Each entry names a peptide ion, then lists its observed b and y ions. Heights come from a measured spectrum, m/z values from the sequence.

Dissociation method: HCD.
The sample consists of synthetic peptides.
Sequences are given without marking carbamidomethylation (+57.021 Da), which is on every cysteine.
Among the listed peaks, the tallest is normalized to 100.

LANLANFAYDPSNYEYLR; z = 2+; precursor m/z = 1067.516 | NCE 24
1722.776/15 y14+ | 1651.739/31 y13+ | 1537.696/24 y12+ | 1391.659/24 b13+ | 1390.627/58 y11+
1319.590/57 y10+ | 1156.527/50 y9+ | 1093.531/13 b10+ | 1041.500/100 y8+ | 978.504/12 b9+
944.447/9 y7+ | 918.434/6 y15++ | 857.415/8 y6+ | 815.441/12 b8+ | 744.404/19 b7+
743.372/4 y5+ | 597.336/9 b6+ | 580.309/23 y4+ | 483.293/14 b5+ | 451.266/6 y3+
412.255/15 b4+ | 299.171/32 b3+ | 288.203/6 y2+ | 185.128/4 b2+ | 175.119/8 y1+

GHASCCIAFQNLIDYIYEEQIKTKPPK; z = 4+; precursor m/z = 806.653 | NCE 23
1246.509/6 b11+ | 1219.652/10 y20++ | 1184.133/26 y19++ | 1110.599/22 y18++ | 1046.570/48 y17++
1010.509/8 y25+++ | 1004.408/12 b9+ | 989.548/32 y16++ | 933.006/100 y15++ | 876.464/76 y14++
857.339/59 b8+ | 818.951/23 y13++ | 794.356/8 b14++ | 789.758/7 y19+++ | 786.302/23 b7+
740.735/5 y18+++ | 737.419/10 y12++ | 736.842/4 b13++ | 680.877/11 y11++ | 680.300/31 b12++
673.218/22 b6+ | 623.758/18 b11++ | 599.346/4 y10++ | 566.737/6 b10++ | 513.187/4 b5+
502.707/13 b9++ | 429.173/14 b8++ | 393.655/22 b7++ | 341.218/28 y3+ | 337.113/13 b6++
266.125/4 b3+ | 244.166/9 y2+ | 195.088/4 b2+ | 171.113/5 y3++ | 147.113/11 y1+

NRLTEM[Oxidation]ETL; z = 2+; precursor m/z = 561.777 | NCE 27
991.451/33 b8+ | 890.404/100 b7+ | 852.402/1 y7+ | 761.361/63 b6+ | 739.318/1 y6+
638.270/1 y5+ | 614.326/57 b5+ | 509.228/4 y4+ | 496.229/55 b8++ | 485.283/29 b4+
445.705/24 b7++ | 384.235/16 b3+ | 381.184/18 b6++ | 362.192/3 y3+ | 307.666/2 b5++
271.151/16 b2+ | 233.150/53 y2+ | 132.102/27 y1+

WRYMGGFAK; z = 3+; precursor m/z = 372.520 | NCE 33
751.334/9 b6+ | 637.292/15 b4+ | 610.302/8 y6+ | 506.251/21 b3+ | 479.261/57 y5+
465.237/10 y8++ | 422.240/17 y4+ | 365.218/15 y3+ | 343.188/66 b2+ | 240.134/9 y5++
218.150/57 y2+ | 183.113/5 y3++ | 147.113/100 y1+

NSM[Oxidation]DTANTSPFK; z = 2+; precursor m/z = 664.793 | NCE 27
1214.536/2 y11+ | 1127.504/25 y10+ | 980.468/75 y9+ | 938.352/2 b9+ | 865.441/41 y8+
851.320/3 b8+ | 764.394/51 y7+ | 750.272/3 b7+ | 693.357/39 y6+ | 636.229/5 b6+
607.772/40 y11++ | 579.314/24 y5+ | 565.192/8 b5+ | 564.255/35 y10++ | 478.266/44 y4+
464.145/13 b4+ | 433.224/1 y8++ | 391.234/100 y3+ | 349.118/23 b3+ | 294.181/11 y2+
202.082/34 b2+ | 147.113/18 y1+

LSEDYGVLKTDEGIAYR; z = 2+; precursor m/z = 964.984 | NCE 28
1484.774/7 y13+ | 1321.711/51 y12+ | 1264.690/19 y11+ | 1221.600/24 b11+ | 1165.621/100 y10+
1106.573/5 b10+ | 1052.537/81 y9+ | 924.442/97 y8+ | 908.442/29 y16++ | 877.430/15 b8+
864.926/28 y15++ | 823.394/22 y7+ | 800.404/26 y14++ | 764.346/33 b7+ | 742.891/100 y13++
708.367/44 y6+ | 665.278/9 b6+ | 661.359/20 y12++ | 608.256/5 b5+ | 579.325/25 y5+
526.772/5 y9++ | 445.193/24 b4+ | 409.219/13 y3+ | 201.123/3 b2+ | 175.119/16 y1+

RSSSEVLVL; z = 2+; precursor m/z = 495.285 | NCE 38
858.468/7 b8+ | 759.400/79 b7+ | 646.315/100 b6+ | 547.247/74 b5+ | 418.204/2 b4+
274.127/2 b5++ | 231.170/12 y2+ | 132.102/26 y1+

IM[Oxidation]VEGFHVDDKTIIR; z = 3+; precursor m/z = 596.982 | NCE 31
1300.701/3 y11+ | 1096.611/12 y9+ | 959.552/18 y8+ | 860.484/27 y7+ | 838.427/33 y14++
764.910/100 y13++ | 751.371/1 b13++ | 745.457/10 y6+ | 715.375/38 y12++ | 650.854/28 y11++
630.430/14 y5+ | 622.343/4 y10++ | 548.809/21 y9++ | 502.335/9 y4+ | 480.280/5 y8++
430.745/1 y7++ | 415.697/5 b7++ | 401.287/3 y3+ | 373.232/3 y6++ | 360.195/5 b3+
315.719/2 y5++ | 288.203/4 y2+ | 261.127/29 b2+ | 175.119/19 y1+

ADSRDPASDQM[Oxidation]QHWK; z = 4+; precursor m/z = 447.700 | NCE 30
1075.463/11 y8+ | 988.431/7 y7+ | 873.404/9 y6+ | 800.353/1 b8+ | 745.345/23 y5+
728.299/8 b13++ | 713.321/10 b7+ | 679.793/2 y11++ | 642.284/59 b6+ | 622.280/26 y10++
598.310/25 y4+ | 573.753/21 y9++ | 572.918/66 y14+++ | 545.231/69 b5+ | 538.235/100 y8++
534.576/84 y13+++ | 505.565/2 y12+++ | 494.719/27 y7++ | 470.251/31 y3+ | 437.205/25 y6++
430.204/6 b4+ | 415.189/12 y10+++ | 373.176/6 y5++ | 357.164/5 b7++ | 333.192/77 y2+
321.646/22 b6++ | 273.119/31 b5++ | 215.606/1 b4++ | 187.071/34 b2+ | 147.113/33 y1+

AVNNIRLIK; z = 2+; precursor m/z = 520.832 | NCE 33
969.620/3 y8+ | 894.552/14 b8+ | 870.552/100 y7+ | 781.468/21 b7+ | 756.509/24 y6+
668.384/13 b6+ | 642.466/11 y5+ | 529.382/15 y4+ | 485.314/15 y8++ | 435.780/26 y7++
399.199/3 b4+ | 391.238/3 b7++ | 378.758/2 y6++ | 373.281/2 y3+ | 334.696/7 b6++
285.156/5 b3+ | 260.197/6 y2+ | 171.113/27 b2+ | 147.113/25 y1+

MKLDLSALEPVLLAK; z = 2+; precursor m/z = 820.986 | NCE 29
1494.860/6 b14+ | 1423.823/9 b13+ | 1381.830/67 y13+ | 1310.739/19 b12+ | 1268.746/55 y12+
1197.655/18 b11+ | 1153.719/38 y11+ | 1040.635/100 y10+ | 1001.534/32 b9+ | 953.603/47 y9+
882.566/42 y8+ | 872.491/19 b8+ | 769.482/31 y7+ | 759.407/19 b7+ | 755.466/38 y14++
712.415/4 b13++ | 688.370/16 b6+ | 655.873/6 b12++ | 640.439/75 y6+ | 601.338/34 b5+
599.331/5 b11++ | 549.797/7 b10++ | 543.386/2 y5+ | 501.270/1 b9++ | 488.254/40 b4+
444.318/19 y4+ | 373.227/42 b3+ | 331.234/24 y3+ | 260.143/54 b2+ | 218.150/29 y2+
147.113/16 y1+

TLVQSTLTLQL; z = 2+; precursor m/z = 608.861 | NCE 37
844.477/11 b8+ | 743.430/12 b7+ | 630.346/14 b6+ | 529.298/10 b5+ | 442.266/17 b4+
314.207/14 b3+ | 260.160/30 y2+ | 215.139/100 b2+ | 132.102/46 y1+

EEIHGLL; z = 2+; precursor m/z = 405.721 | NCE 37
681.393/1 y6+ | 679.341/1 b6+ | 566.257/14 b5+ | 552.350/3 y5+ | 509.235/5 b4+
439.266/21 y4+ | 283.632/1 b5++ | 259.092/9 b2+ | 245.186/3 y2+ | 132.102/100 y1+

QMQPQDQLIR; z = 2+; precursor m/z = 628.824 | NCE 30
1128.583/2 y9+ | 997.543/19 y8+ | 869.484/100 y7+ | 772.431/5 y6+ | 644.373/10 y5+
529.346/12 y4+ | 499.275/1 y8++ | 435.246/32 y7++ | 401.287/4 y3+ | 388.165/14 b3+
288.203/5 y2+ | 260.106/13 b2+ | 175.119/10 y1+